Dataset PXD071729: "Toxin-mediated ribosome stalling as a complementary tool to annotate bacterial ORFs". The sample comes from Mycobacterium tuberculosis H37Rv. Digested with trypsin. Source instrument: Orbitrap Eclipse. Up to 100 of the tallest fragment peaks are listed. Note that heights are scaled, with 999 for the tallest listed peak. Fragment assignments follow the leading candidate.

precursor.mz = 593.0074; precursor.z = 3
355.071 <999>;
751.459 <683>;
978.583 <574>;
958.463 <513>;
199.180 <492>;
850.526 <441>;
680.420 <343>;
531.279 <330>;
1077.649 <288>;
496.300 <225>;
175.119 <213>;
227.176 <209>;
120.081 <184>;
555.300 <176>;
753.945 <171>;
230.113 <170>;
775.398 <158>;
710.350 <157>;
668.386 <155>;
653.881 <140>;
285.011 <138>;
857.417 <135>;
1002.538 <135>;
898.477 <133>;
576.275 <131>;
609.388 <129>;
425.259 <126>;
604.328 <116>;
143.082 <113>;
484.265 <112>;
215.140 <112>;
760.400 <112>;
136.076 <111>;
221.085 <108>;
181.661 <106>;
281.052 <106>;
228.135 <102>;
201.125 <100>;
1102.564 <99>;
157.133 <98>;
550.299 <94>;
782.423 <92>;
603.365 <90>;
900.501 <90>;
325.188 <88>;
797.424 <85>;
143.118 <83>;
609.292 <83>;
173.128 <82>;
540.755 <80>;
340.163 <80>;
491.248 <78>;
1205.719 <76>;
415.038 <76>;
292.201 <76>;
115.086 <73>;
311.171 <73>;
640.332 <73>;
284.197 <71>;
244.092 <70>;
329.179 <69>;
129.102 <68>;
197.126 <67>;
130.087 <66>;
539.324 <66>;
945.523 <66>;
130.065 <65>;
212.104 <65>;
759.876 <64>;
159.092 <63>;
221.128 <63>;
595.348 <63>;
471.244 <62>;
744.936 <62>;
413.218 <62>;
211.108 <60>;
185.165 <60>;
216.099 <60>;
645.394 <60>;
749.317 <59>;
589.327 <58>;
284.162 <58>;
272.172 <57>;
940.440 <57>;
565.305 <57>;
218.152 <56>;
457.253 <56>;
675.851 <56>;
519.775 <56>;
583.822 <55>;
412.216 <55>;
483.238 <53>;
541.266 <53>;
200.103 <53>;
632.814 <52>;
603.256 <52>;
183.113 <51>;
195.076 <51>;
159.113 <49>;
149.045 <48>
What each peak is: y1 +R at 175.119, y3 +HI at 425.259, y4 +A at 496.300, y5 +L at 609.388, y6 +A at 680.420, y7 +A at 751.459, y8 +V at 850.526, y9 +Q at 978.583, y10 +V at 1077.649, y10(2+) at 539.324, y11 +Q at 1205.719, y11(2+) at 603.365, y12(2+) +T at 653.881, y14(2+) +SL at 753.945, b2 +AA at 143.082, y14-H2O(2+) at 744.936, b4-H2O at 340.163, a2 at 115.086
Likeliest peptide: AAQSLTQVQVAALAHIR, probability 0.99
PTMs: none
Molecular formula: C77H133N25O23
Theoretical neutral mass: 1776.0006 Da
Error: -0.1 ppm
Backbone bonds with an ion: 13 of 16
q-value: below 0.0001
Protein match: Putative antitoxin HigA2 (higA2, O53467)
Location: 40-56
Organism: Mycobacterium tuberculosis
Another precursor seems to contribute: MQDNWGFTELAAHTR/3 at m/z 592.94, with y4 at 484.265, y5 at 555.300, y6 at 668.386, y7 at 797.424, y8 at 898.477, y10 at 1102.564